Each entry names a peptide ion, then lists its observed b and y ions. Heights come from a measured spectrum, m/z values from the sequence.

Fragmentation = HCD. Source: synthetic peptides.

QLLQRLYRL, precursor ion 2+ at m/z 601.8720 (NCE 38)
- 132.102:18 y1
- 242.150:77 b2
- 355.234:18 b3
- 451.266:44 y3
- 481.301:19 y7++
- 536.325:100 b8++
- 564.350:41 y4
- 639.394:20 b5
- 752.478:12 b6
- 848.510:13 y6
- 915.541:46 b7

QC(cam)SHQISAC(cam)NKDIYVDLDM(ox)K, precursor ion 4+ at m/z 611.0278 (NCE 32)
- 147.113:12 y1
- 294.148:67 y2
- 321.127:27 b5++
- 409.175:33 y3
- 513.187:19 b4
- 522.259:50 y4
- 637.286:100 y5
- 641.246:17 b5
- 715.301:20 b12++
- 718.338:5 y18+++
- 736.355:66 y6
- 754.330:16 b6
- 765.352:20 y12++
- 800.871:6 y13++
- 844.387:38 y14++
- 899.418:35 y7
- 900.929:6 y15++
- 1127.529:14 y9

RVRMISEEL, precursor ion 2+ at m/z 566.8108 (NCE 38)
- 132.102:78 y1
- 256.177:8 b2
- 261.145:8 y2
- 272.163:25 b4++
- 328.705:16 b5++
- 372.221:26 b6++
- 412.278:12 b3
- 436.742:91 b7++
- 501.263:100 b8++
- 656.402:8 b5
- 872.477:9 b7
- 877.445:12 y7
- 976.513:20 y8

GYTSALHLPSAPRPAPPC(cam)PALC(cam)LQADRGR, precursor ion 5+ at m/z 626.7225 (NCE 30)
- 130.085:2 y3+++
- 175.119:7 y1
- 194.624:14 y3++
- 221.092:22 b2
- 232.140:2 y2
- 322.140:8 b3
- 388.242:6 y3
- 408.228:2 y7++
- 419.556:12 y11+++
- 488.243:6 y8++
- 503.268:1 y4
- 537.601:3 y14+++
- 544.785:11 y9++
- 571.974:2 b17+++
- 574.306:3 y5
- 580.304:11 y10++
- 628.830:91 y11++
- 678.016:5 y18+++
- 701.695:3 y19+++
- 708.845:5 y12++
- 724.886:2 b14++
- 730.352:3 b7
- 757.372:9 y13++
- 760.404:34 b15++
- 763.056:100 y21+++
- 800.751:21 y22+++
- 805.898:3 y14++
- 841.417:3 y15++
- 843.436:3 b8
- 846.437:14 y23+++
- 889.943:5 y16++
- 937.473:4 b18++

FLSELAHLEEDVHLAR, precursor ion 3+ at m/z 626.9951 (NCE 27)
- 175.119:2 y1
- 246.156:2 y2
- 248.653:3 y4++
- 261.160:16 b2
- 298.187:6 y5++
- 348.192:2 b3
- 355.701:1 y6++
- 359.240:3 y3
- 399.711:1 b7++
- 420.222:1 y7++
- 477.234:1 b4
- 484.743:1 y8++
- 496.299:5 y4
- 520.774:1 b9++
- 541.285:3 y9++
- 590.318:1 b5
- 595.367:3 y5
- 609.815:13 y10++
- 642.809:1 b11++
- 645.333:10 y11++
- 661.356:1 b6
- 701.875:7 y12++
- 710.394:2 y6
- 760.873:1 b13++
- 766.397:6 y13++
- 798.414:1 b7
- 809.913:100 y14++
- 817.415:1 b14++
- 839.437:2 y7
- 866.455:13 y15++
- 911.499:1 b8
- 968.480:5 y8
- 1040.541:1 b9
- 1081.564:4 y9
- 1218.623:2 y10
- 1284.611:2 b11
- 1289.660:1 y11
- 1383.679:1 b12

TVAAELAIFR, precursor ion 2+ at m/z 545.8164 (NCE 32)
- 175.119:5 y1
- 201.123:48 b2
- 272.160:16 b3
- 310.200:1 y5++
- 322.187:6 y2
- 343.198:3 b4
- 374.721:1 y6++
- 410.240:1 y7++
- 435.271:7 y3
- 445.758:1 y8++
- 472.240:1 b5
- 506.309:17 y4
- 585.324:1 b6
- 619.393:20 y5
- 656.361:1 b7
- 748.435:19 y6
- 819.472:26 y7
- 890.509:100 y8
- 989.578:1 y9

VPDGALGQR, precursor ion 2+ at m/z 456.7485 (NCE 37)
- 175.119:29 y1
- 197.128:9 b2
- 312.155:4 b3
- 360.199:23 y3
- 407.214:49 y8++
- 440.214:4 b5
- 473.283:23 y4
- 544.320:7 y5
- 601.342:77 y6
- 716.369:100 y7
- 813.421:24 y8

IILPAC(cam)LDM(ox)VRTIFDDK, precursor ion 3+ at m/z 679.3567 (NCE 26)
- 147.113:2 y1
- 227.175:63 b2
- 262.140:13 y2
- 340.259:11 b3
- 377.167:2 y3
- 437.312:1 b4
- 508.349:1 b5
- 524.235:2 y4
- 570.790:1 y9++
- 628.303:1 y10++
- 637.319:1 y5
- 684.845:1 y11++
- 738.367:1 y6
- 764.860:7 y12++
- 800.379:7 y13++
- 848.905:100 y14++
- 894.468:1 y7
- 905.447:38 y15++
- 961.989:3 y16++
- 993.536:1 y8
- 1140.572:1 y9
- 1255.599:1 y10
- 1368.683:1 y11
- 1528.713:1 y12

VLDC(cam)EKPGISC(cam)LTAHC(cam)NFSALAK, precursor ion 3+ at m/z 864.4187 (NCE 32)
- 147.113:38 y1
- 213.160:32 b2
- 218.150:50 y2
- 328.187:25 b3
- 331.234:20 y3
- 402.271:10 y4
- 488.217:8 b4
- 489.303:11 y5
- 524.256:23 y9++
- 559.774:6 y10++
- 610.298:6 y11++
- 617.260:19 b5
- 636.372:7 y6
- 666.840:3 y12++
- 737.357:2 b13++
- 745.355:13 b6
- 746.855:4 y13++
- 772.876:1 b14++
- 790.371:12 y14++
- 841.405:5 b15++
- 842.408:4 b7
- 846.913:3 y15++
- 875.424:8 y16++
- 899.429:1 b8
- 910.445:37 y8
- 921.421:4 b16++
- 923.951:100 y17++
- 978.442:9 b17++
- 987.998:17 y18++
- 1012.513:5 b9
- 1047.504:32 y9
- 1051.976:6 b18++
- 1095.492:6 b19++
- 1099.545:4 b10
- 1118.541:15 y10
- 1131.011:13 b20++
- 1132.535:7 y20++
- 1187.553:4 b21++
- 1190.048:11 y21++
- 1219.589:16 y11
- 1223.072:3 b22++
- 1246.590:2 y22++
- 1259.576:2 b11
- 1332.673:6 y12
- 1372.660:3 b12
- 1473.708:2 b13
- 1492.703:4 y13
- 1544.745:4 b14
- 1579.736:5 y14
- 1681.804:1 b15
- 1846.894:5 y17

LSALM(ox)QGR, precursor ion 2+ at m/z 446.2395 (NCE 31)
- 175.119:82 y1
- 201.123:49 b2
- 272.160:18 b3
- 310.663:27 y5++
- 346.181:22 y6++
- 360.199:22 y3
- 389.697:10 y7++
- 507.234:78 y4
- 620.318:57 y5
- 691.356:68 y6
- 778.388:100 y7